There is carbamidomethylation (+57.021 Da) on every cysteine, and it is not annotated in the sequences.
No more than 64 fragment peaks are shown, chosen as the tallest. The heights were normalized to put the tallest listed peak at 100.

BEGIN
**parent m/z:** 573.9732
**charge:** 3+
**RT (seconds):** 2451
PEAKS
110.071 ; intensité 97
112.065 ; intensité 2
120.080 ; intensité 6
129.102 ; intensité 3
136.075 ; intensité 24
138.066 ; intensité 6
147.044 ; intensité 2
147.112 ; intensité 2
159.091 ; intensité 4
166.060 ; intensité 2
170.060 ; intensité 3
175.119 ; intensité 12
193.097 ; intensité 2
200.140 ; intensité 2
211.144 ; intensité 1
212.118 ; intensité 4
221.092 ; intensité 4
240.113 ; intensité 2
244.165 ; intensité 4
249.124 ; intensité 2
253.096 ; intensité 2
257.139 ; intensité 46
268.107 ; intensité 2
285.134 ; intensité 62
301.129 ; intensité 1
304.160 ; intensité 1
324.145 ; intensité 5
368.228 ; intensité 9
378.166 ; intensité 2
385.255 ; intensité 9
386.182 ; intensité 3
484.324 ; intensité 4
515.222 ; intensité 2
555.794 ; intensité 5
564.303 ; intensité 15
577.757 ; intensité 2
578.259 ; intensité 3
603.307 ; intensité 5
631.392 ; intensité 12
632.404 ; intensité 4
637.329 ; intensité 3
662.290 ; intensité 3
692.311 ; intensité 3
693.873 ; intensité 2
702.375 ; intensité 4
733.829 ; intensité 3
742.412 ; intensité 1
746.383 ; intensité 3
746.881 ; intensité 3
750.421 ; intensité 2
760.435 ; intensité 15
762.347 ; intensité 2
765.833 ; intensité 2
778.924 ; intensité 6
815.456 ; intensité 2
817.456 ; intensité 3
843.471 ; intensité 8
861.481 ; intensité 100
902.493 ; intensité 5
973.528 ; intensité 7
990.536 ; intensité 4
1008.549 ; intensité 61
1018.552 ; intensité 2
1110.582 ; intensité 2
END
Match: YGLIYHASLVGQSSPK
Match probability: 0.99
Chemical formula: C79H122N20O23
Monoisotopic mass: 1718.8992 Da
Mass error: -0.8 ppm
Intensity explained: 29%
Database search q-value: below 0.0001
Protein: Nucleolar protein 58 (Nop58, Q6DFW4)
Position in protein: 338-353
Taxon: Mus musculus
Measured neutral mass: 1718.898 Da
Order not fixed by the main ion series: G11-S14
Assignments: 110.071 = immonium H, 136.075 = immonium Y, 973.528 = y10, 778.924 = y15++, 603.307 = y6, 555.794 = y11++, 902.493 = y9, 702.375 = y7, 244.165 = y2, 221.092 = b2, 637.329 = y12++, 129.102 = y1-H2O, 1110.582 = y11, 147.112 = y1, 815.456 = y8, 193.097 = a2, 750.421 = y14++, 693.873 = y13++
Likely also present: HFTEFVPLR/2 at m/z 573.31, with 175.119 = y1, 285.134 = b2, 385.255 = y3, 386.182 = b3, 484.324 = y4, 515.222 = b4, 631.392 = y5, 662.290 = b5, 760.435 = y6, 861.481 = y7, 1008.549 = y8

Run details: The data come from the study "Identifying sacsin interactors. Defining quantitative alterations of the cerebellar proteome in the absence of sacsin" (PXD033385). The study's record names Homo sapiens and Mus musculus. The sample: strain: C57BL/6; material: cerebellum; genotype: wild type; extract: whole tissue lysate (8 M urea); method: Orbitrap Exploris 480. Protease used: trypsin. For these spectra the fragmentation method was HCD.